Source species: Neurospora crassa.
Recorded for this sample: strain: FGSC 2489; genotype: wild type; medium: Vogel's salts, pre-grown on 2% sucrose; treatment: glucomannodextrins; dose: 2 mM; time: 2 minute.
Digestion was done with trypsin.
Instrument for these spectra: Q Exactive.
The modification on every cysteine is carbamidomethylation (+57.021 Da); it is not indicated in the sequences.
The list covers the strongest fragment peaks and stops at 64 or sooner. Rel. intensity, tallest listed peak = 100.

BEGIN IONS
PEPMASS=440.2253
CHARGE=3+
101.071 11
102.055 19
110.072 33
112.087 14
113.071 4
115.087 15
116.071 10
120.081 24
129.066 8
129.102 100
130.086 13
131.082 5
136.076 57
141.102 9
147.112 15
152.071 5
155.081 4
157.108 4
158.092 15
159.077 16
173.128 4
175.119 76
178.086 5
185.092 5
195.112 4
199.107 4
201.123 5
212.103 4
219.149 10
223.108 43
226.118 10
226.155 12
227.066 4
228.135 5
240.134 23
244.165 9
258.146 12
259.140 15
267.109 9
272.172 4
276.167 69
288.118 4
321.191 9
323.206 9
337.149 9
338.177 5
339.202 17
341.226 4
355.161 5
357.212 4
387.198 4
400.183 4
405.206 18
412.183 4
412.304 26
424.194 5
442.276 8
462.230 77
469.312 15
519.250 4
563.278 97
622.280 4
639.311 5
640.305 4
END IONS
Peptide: EKVQDGVTGETR - firm, 99%
Mods: none | Monoisotopic mass: 1317.6525 Da | Precursor error: +1.2 ppm | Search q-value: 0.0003 | Protein: Protein kinase gsk3 (prk-1, V5ILY7) | Location: 20-31 | Measured neutral mass: 1317.654 Da
Interpreted peaks: {"101.071": "Imm-Q", "102.055": "a1", "112.087": "Imm-R-NH3", "131.082": "int(TG-CO)", "157.108": "y1-H2O", "158.092": "y1-NH3", "159.077": "int(TG)", "173.128": "int(VT-CO)", "175.119": "y1", "201.123": "int(VT)", "223.108": "y4-NH3++", "228.135": "int(VQ)", "240.134": "b2-H2O", "258.146": "b2", "259.140": "y2-NH3", "276.167": "y2", "288.118": "int(TGE)", "339.202": "b3-H2O", "357.212": "b3", "387.198": "y3-H2O", "400.183": "int(VQDG)", "405.206": "y3", "462.230": "y4", "563.278": "y5", "639.311": "b6-H2O"}